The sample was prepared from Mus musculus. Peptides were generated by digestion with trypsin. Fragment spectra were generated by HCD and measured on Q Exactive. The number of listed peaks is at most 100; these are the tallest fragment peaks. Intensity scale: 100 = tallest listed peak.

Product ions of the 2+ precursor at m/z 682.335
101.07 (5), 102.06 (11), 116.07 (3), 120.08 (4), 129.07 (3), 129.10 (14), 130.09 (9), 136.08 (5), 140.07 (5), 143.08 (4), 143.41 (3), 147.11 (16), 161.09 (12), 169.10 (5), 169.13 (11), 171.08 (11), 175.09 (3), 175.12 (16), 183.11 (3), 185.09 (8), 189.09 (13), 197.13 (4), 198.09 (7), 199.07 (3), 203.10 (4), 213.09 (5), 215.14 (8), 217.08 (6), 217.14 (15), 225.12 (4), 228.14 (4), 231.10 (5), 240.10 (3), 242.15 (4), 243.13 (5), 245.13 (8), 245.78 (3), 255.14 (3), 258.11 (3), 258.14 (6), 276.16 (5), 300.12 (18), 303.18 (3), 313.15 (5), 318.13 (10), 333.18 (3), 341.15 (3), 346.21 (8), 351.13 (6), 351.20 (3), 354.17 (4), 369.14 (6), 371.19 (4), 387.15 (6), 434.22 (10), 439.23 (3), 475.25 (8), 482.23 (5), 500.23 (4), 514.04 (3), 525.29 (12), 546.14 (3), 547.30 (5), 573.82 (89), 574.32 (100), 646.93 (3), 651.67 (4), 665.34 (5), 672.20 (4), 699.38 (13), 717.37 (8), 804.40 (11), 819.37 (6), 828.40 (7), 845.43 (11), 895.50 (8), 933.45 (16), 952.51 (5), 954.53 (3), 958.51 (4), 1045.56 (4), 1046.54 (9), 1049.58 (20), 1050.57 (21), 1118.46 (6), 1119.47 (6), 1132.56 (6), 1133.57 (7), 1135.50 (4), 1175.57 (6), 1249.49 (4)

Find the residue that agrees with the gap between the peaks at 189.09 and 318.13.
The spacing comes out at 129.04. That corresponds to glutamate (E), residue mass 129.04.

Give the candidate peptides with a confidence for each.
TSELEEQLSAEK - confident

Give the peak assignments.
imm(Q) 101.07, imm(E) 102.06, y1-H2O 129.10, y1-NH3 130.09, y1 147.11, a2 161.09, b2-H2O 171.08, b2 189.09, y2-H2O 258.14, y2 276.16, b3-H2O 300.12, b3 318.13, y4 434.22, y5 547.30, y7 804.40, y8 933.45, y9 1046.54, y10 1175.57
Apparently also in the isolation window: ETSSLQELEAQK, 2+, precursor 681.85. Ions: b2 231.10, y3 346.21, y4 475.25, y6 717.37, y7 845.43, y8 958.51